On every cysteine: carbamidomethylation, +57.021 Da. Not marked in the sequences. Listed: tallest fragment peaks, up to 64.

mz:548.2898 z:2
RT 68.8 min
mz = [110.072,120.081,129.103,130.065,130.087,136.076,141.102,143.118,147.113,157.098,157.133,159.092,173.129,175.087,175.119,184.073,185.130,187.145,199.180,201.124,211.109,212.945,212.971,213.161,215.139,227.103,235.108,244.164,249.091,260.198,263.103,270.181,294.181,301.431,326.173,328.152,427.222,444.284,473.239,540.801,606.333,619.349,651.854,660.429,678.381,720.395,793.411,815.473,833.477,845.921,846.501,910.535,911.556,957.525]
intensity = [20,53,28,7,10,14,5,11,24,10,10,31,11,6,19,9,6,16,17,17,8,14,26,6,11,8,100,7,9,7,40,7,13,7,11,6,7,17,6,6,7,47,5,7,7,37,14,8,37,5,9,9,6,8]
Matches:
1) DFLTPEVFK	very strong, 99%
Formula: C53H78N10O15; Theoretical neutral mass: 1094.5648 Da; Matched intensity: 54%; Source protein: Aminopeptidase (erap1a, A0A8M3AWF2); Measured neutral mass: 1094.565 Da; Order taken from the database: D1-F2, P5-V7
Peak assignments:
y1	147.113
y2	294.181
y5	619.349
y6	720.395
y7	833.477
b2	263.103
y1-H2O	129.103
y1-NH3	130.087
y7-H2O	815.473
a2	235.108
int LT-CO	187.145
int LT	215.139
int PE	227.103
int PEV	326.173
int TPE	328.152
int TPEV	427.222
int PEVF	473.239
F immonium	120.081

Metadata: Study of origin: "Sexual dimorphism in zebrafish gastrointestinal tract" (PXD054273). organism=Danio rerio. Sample conditions: material: gastrointestinal tract. Enzymatic digestion was performed using trypsin. How were the spectra acquired? On Q Exactive HF, using HCD.